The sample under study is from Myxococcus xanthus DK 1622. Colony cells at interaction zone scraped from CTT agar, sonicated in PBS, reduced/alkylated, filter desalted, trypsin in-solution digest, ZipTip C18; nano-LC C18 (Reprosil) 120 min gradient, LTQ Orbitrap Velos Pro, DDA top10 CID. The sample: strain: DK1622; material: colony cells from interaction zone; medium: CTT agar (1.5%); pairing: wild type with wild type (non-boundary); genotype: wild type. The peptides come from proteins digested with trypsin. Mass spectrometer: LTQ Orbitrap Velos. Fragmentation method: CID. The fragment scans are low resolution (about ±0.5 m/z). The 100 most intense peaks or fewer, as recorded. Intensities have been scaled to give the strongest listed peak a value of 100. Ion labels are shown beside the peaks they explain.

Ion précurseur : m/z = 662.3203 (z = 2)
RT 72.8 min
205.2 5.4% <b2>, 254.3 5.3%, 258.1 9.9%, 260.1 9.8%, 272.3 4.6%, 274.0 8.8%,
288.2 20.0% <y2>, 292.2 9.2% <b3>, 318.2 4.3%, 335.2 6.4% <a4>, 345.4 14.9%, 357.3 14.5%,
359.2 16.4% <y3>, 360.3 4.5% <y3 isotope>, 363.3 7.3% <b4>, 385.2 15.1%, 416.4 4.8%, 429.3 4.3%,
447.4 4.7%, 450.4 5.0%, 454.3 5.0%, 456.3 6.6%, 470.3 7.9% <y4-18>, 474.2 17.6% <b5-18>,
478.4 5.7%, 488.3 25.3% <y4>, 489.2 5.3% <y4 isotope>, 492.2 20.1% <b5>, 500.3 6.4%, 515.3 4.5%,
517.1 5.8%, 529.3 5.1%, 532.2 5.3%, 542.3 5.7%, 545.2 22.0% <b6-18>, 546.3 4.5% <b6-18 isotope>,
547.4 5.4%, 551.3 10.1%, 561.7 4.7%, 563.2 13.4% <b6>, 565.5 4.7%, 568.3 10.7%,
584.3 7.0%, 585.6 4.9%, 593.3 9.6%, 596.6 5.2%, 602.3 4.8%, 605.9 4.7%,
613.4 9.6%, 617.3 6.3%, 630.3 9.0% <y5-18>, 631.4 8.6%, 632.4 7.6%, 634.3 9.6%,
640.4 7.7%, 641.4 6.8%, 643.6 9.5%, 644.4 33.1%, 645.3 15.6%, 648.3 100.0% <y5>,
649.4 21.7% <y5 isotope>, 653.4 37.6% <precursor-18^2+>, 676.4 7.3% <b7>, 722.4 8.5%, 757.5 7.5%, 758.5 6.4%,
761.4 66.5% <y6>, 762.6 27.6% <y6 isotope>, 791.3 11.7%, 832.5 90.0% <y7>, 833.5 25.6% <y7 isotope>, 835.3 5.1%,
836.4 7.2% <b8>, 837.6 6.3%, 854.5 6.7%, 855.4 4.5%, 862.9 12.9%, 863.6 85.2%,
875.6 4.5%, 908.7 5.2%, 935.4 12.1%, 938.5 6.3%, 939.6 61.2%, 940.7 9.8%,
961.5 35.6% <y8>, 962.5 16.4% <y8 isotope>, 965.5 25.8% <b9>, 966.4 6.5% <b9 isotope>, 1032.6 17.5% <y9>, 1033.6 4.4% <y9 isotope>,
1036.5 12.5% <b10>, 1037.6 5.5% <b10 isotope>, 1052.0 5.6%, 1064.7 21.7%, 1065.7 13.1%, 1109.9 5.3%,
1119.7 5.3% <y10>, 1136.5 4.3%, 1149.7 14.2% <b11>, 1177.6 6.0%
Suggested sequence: FGSAEALC(+57.02)EALR
Estimated probability: 0.99
PTMs: carbamidomethylation on C8
Formula: C56H90N16O19S
Error: -2.1 ppm
Bond coverage: 10 of 11
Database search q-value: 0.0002
Neutral mass: 1322.626 Da